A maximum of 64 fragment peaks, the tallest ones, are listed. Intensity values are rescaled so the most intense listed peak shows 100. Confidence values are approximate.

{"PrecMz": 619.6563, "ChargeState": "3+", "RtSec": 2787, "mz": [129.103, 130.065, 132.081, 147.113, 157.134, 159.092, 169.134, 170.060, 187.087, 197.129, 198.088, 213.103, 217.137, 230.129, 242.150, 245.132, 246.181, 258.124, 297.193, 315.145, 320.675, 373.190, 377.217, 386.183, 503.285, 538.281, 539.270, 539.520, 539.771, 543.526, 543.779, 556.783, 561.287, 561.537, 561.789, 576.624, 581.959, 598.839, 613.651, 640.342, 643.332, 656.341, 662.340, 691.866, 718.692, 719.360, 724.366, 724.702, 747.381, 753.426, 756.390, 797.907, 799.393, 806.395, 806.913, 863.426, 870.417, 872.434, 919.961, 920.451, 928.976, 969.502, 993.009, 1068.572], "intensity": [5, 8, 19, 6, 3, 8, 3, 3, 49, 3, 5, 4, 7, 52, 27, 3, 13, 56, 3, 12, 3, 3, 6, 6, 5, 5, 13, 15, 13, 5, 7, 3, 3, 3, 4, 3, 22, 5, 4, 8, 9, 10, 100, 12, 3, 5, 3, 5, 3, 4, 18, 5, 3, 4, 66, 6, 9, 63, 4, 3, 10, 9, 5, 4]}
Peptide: IMTEADKVSELHQEVK, 90%
Precursor error: +6.5 ppm | Explained intensity: 38% | Protein's organism: Homo sapiens | Measured neutral mass: 1855.947 Da | Stretches of unproven order: A5-D6, S9-E10, Q13-E14
Explained peaks: 129.103 y1-18 | 147.113 y1 | 217.137 a2 | 245.132 b2 | 246.181 y2 | 320.675 y5^2+ | 377.217 y6^2+ | 503.285 y4 | 538.281 y14^3+ | 581.959 y15^3+ | 598.839 y10^2+ | 613.651 precursor-18^3+ | 640.342 y5 | 691.866 y12^2+ | 747.381 y13-18^2+ | 753.426 y6 | 756.390 y13^2+ | 797.907 y14-18^2+ | 806.395 b14^2+ | 806.913 y14^2+ | 863.426 y15-18^2+ | 872.434 y15^2+ | 928.976 precursor^2+ | 969.502 y8 | 1068.572 y9

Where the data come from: The biological source of the sample is Homo sapiens. The data were collected using HCD fragmentation.